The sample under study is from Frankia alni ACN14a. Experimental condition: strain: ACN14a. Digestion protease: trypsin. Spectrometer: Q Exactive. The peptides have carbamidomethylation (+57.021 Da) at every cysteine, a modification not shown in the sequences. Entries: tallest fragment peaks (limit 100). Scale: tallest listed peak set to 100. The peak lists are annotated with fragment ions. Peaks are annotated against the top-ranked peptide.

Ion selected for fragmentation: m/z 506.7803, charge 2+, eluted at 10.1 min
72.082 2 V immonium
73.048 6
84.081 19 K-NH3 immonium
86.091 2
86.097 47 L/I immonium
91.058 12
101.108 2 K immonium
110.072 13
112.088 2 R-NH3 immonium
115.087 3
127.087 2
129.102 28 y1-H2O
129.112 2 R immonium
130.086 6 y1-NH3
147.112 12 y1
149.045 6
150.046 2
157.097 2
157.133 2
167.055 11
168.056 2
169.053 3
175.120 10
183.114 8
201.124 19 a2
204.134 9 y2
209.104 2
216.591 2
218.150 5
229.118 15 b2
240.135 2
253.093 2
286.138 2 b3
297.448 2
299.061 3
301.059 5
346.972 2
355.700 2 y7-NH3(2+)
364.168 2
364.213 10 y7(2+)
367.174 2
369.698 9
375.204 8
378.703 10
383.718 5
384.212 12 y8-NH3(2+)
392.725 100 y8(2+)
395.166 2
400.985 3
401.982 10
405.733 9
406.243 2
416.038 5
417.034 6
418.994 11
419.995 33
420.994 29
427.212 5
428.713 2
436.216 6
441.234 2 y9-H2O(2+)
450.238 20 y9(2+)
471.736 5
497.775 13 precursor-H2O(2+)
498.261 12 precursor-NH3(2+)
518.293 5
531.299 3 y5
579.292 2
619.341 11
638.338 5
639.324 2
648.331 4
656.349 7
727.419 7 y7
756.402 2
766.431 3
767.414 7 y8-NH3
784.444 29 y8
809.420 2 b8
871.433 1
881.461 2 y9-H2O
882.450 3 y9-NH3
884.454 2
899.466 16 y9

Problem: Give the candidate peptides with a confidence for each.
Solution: LDGPVRGNGK
Estimated confidence: very high
Probable second peptide in the scan: AADHTELTR [z=2] - 175.12 -> y1 | 395.17 -> b4 | 518.29 -> y4 | 619.34 -> y5 | 756.40 -> y6